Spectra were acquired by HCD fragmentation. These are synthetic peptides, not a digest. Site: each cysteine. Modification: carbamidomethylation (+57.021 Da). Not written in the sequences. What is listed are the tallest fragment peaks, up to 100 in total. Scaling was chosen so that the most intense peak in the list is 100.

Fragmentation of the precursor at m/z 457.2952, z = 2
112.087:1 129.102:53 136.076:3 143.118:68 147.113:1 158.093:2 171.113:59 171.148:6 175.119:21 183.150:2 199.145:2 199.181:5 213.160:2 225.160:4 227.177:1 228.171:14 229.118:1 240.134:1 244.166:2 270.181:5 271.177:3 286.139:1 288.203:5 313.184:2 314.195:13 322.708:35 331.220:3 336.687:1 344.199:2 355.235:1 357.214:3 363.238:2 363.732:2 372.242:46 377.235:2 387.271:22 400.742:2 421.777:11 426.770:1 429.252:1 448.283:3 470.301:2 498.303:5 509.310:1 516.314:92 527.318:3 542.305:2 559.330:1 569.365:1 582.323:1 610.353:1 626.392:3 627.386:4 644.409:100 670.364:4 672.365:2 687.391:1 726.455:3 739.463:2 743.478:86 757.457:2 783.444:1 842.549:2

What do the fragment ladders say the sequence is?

The precursor's neutral mass is 912.576 Da, given m/z 457.2952 and charge 2+.

The y-ion series, read from the C-terminus, with a start of 19.018 (water plus a proton):
y1 175.119: +156.101 = R
y2 288.203: +113.084 = L/I
y3 387.271: +99.068 = V
y4 516.314: +129.043 = E
y5 644.409: +128.095 = K
y6 743.478: +99.069 = V
y7 842.549: +99.071 = V
Gap from the last y ion to MH+: 71.03 = A

Beginning at a proton (1.007), read the b ions from the N-terminus:
b2 171.113: +170.106 = possibly A + V, or G + L/I (order not shown)
b3 270.181: +99.068 = V
b5 527.318: +257.137 = possibly E + K, or R + T (order not shown)
b6 626.392: +99.074 = V
Last b ion to whole peptide (MH+, less water): 269.18 = possibly L/I + R (order not shown)

The matching peptide is AVVKEVLR; 912.576 Da is its calculated mass. Note that the steps do not separate L from I.

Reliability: 0.99
Ions assigned:
y5: 644.409
y4: 516.314
y6: 743.478
a2: 143.118
b2: 171.113
y6^2: 372.242
y5^2: 322.708
y3: 387.271
y1: 175.119
internal VK: 228.171
y5-NH3^2: 314.195
y7^2: 421.777
internal VV-CO: 171.148
y4-H2O: 498.303
y2: 288.203
b3: 270.181
y5-NH3: 627.386
y6-NH3: 726.455
internal VKE: 357.214
y2-NH3: 271.177
b6: 626.392
b5: 527.318
y1-NH3: 158.093
y7: 842.549
internal KEVL: 470.301
internal VV: 199.145
y6-H2O^2: 363.238
internal VL: 213.160
y6-NH3^2: 363.732
b5-H2O: 509.310
imm(R-NH3): 112.087
internal EV: 229.118